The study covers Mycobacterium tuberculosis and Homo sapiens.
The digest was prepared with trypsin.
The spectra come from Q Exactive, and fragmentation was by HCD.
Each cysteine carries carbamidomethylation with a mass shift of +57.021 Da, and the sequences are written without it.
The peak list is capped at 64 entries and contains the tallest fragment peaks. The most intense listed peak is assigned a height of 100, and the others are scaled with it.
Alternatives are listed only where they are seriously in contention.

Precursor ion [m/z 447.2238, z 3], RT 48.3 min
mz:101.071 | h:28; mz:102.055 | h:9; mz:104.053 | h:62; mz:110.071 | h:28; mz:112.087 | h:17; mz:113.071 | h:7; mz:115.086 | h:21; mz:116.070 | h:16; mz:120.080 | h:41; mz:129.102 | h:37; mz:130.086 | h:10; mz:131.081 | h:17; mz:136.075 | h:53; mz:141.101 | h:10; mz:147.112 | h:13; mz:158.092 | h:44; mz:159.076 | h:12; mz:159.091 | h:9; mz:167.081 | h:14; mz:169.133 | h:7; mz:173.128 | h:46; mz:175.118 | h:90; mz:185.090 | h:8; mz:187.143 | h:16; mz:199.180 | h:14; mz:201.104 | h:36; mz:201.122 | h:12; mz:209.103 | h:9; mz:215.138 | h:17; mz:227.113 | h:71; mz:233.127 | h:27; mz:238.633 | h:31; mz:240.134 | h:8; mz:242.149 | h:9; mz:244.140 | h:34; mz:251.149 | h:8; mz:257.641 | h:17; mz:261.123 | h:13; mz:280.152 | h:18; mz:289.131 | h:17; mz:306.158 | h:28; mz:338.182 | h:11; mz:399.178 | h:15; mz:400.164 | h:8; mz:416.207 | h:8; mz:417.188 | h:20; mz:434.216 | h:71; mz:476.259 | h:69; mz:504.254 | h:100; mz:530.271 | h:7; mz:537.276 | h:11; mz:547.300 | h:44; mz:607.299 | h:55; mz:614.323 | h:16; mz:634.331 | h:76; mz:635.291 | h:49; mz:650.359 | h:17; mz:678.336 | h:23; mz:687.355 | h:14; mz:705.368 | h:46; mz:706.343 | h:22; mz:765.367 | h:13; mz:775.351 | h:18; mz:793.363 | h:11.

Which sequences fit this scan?
SRPYMASLQMR
Confidence: secure
Not ruled out: none

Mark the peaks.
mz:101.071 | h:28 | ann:immonium Q; mz:102.055 | h:9 | ann:unknown; mz:104.053 | h:62 | ann:immonium M; mz:110.071 | h:28 | ann:unknown; mz:112.087 | h:17 | ann:immonium R-NH3; mz:113.071 | h:7 | ann:unknown; mz:115.086 | h:21 | ann:unknown; mz:116.070 | h:16 | ann:unknown; mz:120.080 | h:41 | ann:unknown; mz:129.102 | h:37 | ann:unknown; mz:130.086 | h:10 | ann:unknown; mz:131.081 | h:17 | ann:int AS-CO; mz:136.075 | h:53 | ann:immonium Y; mz:141.101 | h:10 | ann:unknown; mz:147.112 | h:13 | ann:unknown; mz:158.092 | h:44 | ann:y1-NH3; mz:159.076 | h:12 | ann:int AS; mz:159.091 | h:9 | ann:unknown; mz:167.081 | h:14 | ann:unknown; mz:169.133 | h:7 | ann:unknown; mz:173.128 | h:46 | ann:int SL-CO; mz:175.118 | h:90 | ann:y1; mz:185.090 | h:8 | ann:unknown; mz:187.143 | h:16 | ann:unknown; mz:199.180 | h:14 | ann:unknown; mz:201.104 | h:36 | ann:unknown; mz:201.122 | h:12 | ann:int SL; mz:209.103 | h:9 | ann:unknown; mz:215.138 | h:17 | ann:unknown; mz:227.113 | h:71 | ann:b2-NH3; mz:233.127 | h:27 | ann:int PY-CO; mz:238.633 | h:31 | ann:unknown; mz:240.134 | h:8 | ann:unknown; mz:242.149 | h:9 | ann:int LQ; mz:244.140 | h:34 | ann:b2; mz:251.149 | h:8 | ann:unknown; mz:257.641 | h:17 | ann:unknown; mz:261.123 | h:13 | ann:int PY; mz:280.152 | h:18 | ann:unknown; mz:289.131 | h:17 | ann:y2-NH3; mz:306.158 | h:28 | ann:y2; mz:338.182 | h:11 | ann:unknown; mz:399.178 | h:15 | ann:unknown; mz:400.164 | h:8 | ann:unknown; mz:416.207 | h:8 | ann:y3-H2O; mz:417.188 | h:20 | ann:y3-NH3; mz:434.216 | h:71 | ann:y3; mz:476.259 | h:69 | ann:a4; mz:504.254 | h:100 | ann:b4; mz:530.271 | h:7 | ann:y4-NH3; mz:537.276 | h:11 | ann:unknown; mz:547.300 | h:44 | ann:y4; mz:607.299 | h:55 | ann:a5; mz:614.323 | h:16 | ann:unknown; mz:634.331 | h:76 | ann:y5; mz:635.291 | h:49 | ann:b5; mz:650.359 | h:17 | ann:unknown; mz:678.336 | h:23 | ann:unknown; mz:687.355 | h:14 | ann:y6-H2O; mz:705.368 | h:46 | ann:y6; mz:706.343 | h:22 | ann:unknown; mz:765.367 | h:13 | ann:a7; mz:775.351 | h:18 | ann:b7-H2O; mz:793.363 | h:11 | ann:b7.

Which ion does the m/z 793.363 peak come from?
The ion b7 accounts for m/z 793.363: the first 7 residues (SRPYMAS), charge 1+.

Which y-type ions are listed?
y1, y2, y3, y4, y5 and y6.

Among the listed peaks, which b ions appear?
b2, b4, b5 and b7.

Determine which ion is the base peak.
The m/z 504.254 peak is b4, meaning the first 4 residues (SRPY), charge 1+.